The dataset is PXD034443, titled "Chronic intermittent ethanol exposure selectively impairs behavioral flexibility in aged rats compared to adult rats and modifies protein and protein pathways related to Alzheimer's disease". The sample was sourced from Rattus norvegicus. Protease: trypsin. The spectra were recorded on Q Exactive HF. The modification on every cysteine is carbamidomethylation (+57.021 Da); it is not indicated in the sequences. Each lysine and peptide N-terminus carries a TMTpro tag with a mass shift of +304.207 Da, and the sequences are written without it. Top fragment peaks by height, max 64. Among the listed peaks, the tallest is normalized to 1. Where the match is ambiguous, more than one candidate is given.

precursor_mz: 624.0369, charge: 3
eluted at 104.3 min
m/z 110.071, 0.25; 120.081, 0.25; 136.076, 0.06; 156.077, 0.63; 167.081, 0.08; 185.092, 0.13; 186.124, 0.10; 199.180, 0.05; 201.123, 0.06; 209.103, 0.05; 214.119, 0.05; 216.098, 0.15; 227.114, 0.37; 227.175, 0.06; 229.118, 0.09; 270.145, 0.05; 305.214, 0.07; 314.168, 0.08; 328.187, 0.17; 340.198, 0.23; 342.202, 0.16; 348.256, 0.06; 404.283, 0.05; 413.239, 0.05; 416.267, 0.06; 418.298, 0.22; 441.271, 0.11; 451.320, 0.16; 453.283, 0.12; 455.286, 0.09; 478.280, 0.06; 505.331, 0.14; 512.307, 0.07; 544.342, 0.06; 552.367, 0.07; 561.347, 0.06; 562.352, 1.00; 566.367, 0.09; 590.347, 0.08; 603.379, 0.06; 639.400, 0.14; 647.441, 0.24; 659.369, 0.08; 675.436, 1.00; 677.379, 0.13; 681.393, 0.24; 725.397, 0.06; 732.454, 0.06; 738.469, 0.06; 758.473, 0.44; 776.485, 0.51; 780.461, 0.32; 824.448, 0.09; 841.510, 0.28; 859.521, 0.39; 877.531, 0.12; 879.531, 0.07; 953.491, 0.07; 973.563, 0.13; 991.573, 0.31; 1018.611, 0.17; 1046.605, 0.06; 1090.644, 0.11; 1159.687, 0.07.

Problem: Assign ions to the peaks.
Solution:
y1 +H	156.077
y2 +A	227.114
y3 +L	340.198
y4 +I	453.283
y5 +I	566.367
y6 +D	681.393
y7 +V	780.461
y8 +V	879.531
b1 +L	418.298
b2 +S	505.331
b3 +G	562.352
b4 +L	675.436
b5 +T	776.485
b6 +T	877.531
b7 +N	991.573
b8 +V	1090.644
y2-H2O	209.103
b3-H2O	544.342
b5-H2O	758.473
b6-H2O	859.521
b7-H2O	973.563
a4	647.441
int(NV-CO)	186.124
int(II-CO)	199.180
int(DI-CO)	201.123
int(NV)	214.119
int(TN)	216.098
int(II)	227.175
int(DI)	229.118
int(VDI)	328.187
int(DII)	342.202
int(VDII)	441.271
int(DIIL)	455.286
immonium H	110.071
intact tag	305.214

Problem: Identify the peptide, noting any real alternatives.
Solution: LSGLTTNVVDIILAH (prob. 0.99)

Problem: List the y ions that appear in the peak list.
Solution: y1, y2, y3, y4, y5, y6, y7 and y8.

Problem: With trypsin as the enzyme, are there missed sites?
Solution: Missed sites: 0.

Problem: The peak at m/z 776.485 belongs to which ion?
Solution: m/z 776.485 is due to b5, that is, the first 5 residues (LSGLT), charge 1+.